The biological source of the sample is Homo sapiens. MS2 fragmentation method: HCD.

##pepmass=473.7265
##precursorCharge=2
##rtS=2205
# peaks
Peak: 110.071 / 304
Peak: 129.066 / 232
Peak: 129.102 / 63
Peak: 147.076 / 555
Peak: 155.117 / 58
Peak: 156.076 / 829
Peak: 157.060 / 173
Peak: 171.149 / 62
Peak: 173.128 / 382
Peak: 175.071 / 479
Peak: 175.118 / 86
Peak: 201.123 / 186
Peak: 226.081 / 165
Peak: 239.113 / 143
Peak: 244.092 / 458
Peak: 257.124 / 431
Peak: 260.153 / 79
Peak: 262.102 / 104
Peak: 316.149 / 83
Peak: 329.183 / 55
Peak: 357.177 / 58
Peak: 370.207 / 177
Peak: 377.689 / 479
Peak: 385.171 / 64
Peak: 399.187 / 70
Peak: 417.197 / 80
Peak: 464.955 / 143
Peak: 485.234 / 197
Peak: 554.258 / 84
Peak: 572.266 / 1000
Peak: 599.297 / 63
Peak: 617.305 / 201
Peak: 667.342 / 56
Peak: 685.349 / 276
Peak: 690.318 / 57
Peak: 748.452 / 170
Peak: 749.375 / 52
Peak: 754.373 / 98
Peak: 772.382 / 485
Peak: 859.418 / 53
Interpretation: SSSLSDLTH
Probability correct: 0.99
Bonds covered: 8 of 8 | Protein match: Early estrogen-induced gene 1 protein (EEIG1, Q5T9C2) | Organism: Homo sapiens | Order not fixed by the main ion series: none
Fragment matches: {"110.071": "immonium H", "147.076": "a2", "156.076": "y1", "157.060": "b2-H2O", "173.128": "int. SL-CO", "175.071": "b2", "201.123": "int. SL", "239.113": "y2-H2O", "244.092": "b3-H2O", "257.124": "y2", "262.102": "b3", "316.149": "int. LSD", "357.177": "b4-H2O", "370.207": "y3", "377.689": "y7-H2O++", "417.197": "int. SDLT", "485.234": "y4", "554.258": "y5-H2O", "572.266": "y5", "667.342": "y6-H2O", "685.349": "y6", "754.373": "y7-H2O", "772.382": "y7", "859.418": "y8"}